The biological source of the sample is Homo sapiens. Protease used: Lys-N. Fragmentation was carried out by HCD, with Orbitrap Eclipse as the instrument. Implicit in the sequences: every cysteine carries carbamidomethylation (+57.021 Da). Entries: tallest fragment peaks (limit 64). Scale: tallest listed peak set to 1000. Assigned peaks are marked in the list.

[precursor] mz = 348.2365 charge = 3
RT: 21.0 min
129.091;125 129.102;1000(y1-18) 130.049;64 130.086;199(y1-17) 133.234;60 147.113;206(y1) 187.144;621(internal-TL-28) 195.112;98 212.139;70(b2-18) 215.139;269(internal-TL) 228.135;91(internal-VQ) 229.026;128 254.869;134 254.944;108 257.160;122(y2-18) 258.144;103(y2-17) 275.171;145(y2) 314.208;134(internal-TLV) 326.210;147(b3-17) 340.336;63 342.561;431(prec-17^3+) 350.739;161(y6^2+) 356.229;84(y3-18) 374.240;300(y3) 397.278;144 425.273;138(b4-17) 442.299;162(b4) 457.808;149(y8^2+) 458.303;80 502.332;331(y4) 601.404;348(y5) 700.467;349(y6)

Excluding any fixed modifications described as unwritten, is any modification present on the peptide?
No, none to report.

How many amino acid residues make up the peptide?
9 residues in total.

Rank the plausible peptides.
KTLVVKVQK, 0.99